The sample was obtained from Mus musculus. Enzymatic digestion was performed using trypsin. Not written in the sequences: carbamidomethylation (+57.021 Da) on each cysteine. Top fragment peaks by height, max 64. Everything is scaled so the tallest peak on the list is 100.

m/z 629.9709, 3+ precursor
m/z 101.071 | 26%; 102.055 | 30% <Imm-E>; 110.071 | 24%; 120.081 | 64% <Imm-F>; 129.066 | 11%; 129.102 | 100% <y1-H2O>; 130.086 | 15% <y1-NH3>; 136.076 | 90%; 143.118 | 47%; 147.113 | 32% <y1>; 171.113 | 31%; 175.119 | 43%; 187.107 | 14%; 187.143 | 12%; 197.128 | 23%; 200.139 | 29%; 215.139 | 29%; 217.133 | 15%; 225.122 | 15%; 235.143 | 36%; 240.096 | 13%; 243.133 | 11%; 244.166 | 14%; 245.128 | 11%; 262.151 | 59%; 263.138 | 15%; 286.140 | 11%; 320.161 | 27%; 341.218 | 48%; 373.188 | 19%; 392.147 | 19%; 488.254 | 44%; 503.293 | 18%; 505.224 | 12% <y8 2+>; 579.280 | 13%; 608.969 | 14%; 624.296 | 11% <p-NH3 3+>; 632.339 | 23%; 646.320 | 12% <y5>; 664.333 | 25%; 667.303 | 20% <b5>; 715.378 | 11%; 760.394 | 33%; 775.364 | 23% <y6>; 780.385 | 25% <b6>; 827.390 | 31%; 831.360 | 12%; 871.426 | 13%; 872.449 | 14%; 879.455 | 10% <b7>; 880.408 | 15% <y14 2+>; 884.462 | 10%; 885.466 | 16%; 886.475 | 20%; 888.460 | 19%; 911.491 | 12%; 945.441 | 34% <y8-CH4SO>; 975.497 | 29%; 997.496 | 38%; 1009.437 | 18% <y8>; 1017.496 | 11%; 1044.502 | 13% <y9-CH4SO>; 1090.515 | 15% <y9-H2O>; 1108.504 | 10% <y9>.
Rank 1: KFEDFLVSM[Oxidation]ENNRDK
Chance of being right: 99%
Other contenders: none
PTMs: oxidation on M9
Mass error: +4.0 ppm
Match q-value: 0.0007
Protein match: Spectrin beta chain, erythrocytic (Sptb, P15508)
Organism: Mus musculus
Likely interfering peptide: GLDPYNM[Oxidation]LPPK, charge 2, m/z 630.82; its peaks: b2 (171.113) | y2 (244.166) | b3 (286.140) | y3 (341.218) | y6 (715.378) | y8 (975.497)